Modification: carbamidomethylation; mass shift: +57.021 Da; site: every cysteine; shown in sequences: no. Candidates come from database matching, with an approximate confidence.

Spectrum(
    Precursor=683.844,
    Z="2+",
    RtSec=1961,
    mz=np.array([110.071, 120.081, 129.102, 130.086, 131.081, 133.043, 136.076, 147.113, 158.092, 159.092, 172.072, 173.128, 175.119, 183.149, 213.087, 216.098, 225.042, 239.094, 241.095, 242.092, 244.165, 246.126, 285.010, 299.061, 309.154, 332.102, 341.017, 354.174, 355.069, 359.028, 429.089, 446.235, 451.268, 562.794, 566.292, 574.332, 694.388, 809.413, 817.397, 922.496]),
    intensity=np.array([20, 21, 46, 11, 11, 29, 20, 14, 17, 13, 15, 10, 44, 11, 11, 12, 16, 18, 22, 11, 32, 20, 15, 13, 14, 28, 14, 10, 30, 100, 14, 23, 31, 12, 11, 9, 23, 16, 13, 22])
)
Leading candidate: GNCILDKDYLR
Match confidence: 0.99
Elemental formula: C58H95N17O19S | Intensity explained: 31% | Cleavages seen: 8 of 10 | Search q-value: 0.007 | From protein: DNA repair protein RAD52 homolog (RAD52, P43351) | Position in protein: 163-173 | Organism: Homo sapiens | Specificity: one end was not made by the enzyme
Annotation: 133.043 is imm. C(cam), 136.076 is imm. Y, 158.092 is y1-NH3, 172.072 is b2, 175.119 is y1, 332.102 is b3, 451.268 is y3, 566.292 is y4, 694.388 is y5, 809.413 is y6, 922.496 is y7

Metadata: Sample from Homo sapiens. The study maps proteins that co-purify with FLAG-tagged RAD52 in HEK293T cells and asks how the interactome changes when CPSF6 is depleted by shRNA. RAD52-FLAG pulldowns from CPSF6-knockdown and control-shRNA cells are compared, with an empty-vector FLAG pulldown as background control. Recorded for this sample: strain: HEK293T; material: cells; genotype: control shRNA; treatment: RAD52-FLAG bait; extract: anti-FLAG immunoprecipitation. The protease here was trypsin. Instrument: Q Exactive (fragmentation by HCD).